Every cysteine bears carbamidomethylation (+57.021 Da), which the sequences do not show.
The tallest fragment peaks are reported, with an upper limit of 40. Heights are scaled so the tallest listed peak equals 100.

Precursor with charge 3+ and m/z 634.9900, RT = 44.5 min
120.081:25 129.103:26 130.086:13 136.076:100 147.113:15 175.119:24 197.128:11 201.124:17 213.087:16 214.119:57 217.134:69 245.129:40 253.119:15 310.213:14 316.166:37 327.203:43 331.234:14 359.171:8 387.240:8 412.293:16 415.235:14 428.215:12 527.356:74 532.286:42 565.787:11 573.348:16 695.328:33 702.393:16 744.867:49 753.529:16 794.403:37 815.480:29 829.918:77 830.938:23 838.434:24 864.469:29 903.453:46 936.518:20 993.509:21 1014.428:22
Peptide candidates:
1) PFAVVGSDHEYQVNGKR	0.99
Formula: C84H127N25O26; Theoretical neutral mass: 1901.9384 Da; Precursor mass error: +5.1 ppm; Backbone bonds with an ion: 10 of 16; Source protein: Septin-9 (SEPTIN9, Q9UHD8); Location: 496-512; Precursor neutral mass: 1901.948 Da
Ion assignments:
120.081 25 F immonium
129.103 26 none
130.086 13 none
136.076 100 Y immonium
147.113 15 none
175.119 24 y1
197.128 11 none
201.124 17 none
213.087 16 none
214.119 57 VN internal
217.134 69 a2
245.129 40 b2
253.119 15 none
310.213 14 none
316.166 37 b3
327.203 43 AVVG internal
331.234 14 none
359.171 8 none
387.240 8 a4
412.293 16 none
415.235 14 b4
428.215 12 none
527.356 74 none
532.286 42 none
565.787 11 y9(2+)
573.348 16 y5
695.328 33 y12(2+)
702.393 16 none
744.867 49 y13(2+)
753.529 16 none
794.403 37 y14(2+)
815.480 29 none
829.918 77 y15(2+)
830.938 23 none
838.434 24 none
864.469 29 y7
903.453 46 y16(2+)
936.518 20 none
993.509 21 y8
1014.428 22 none

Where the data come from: The sample was taken from Homo sapiens. Fragment ions were generated by HCD.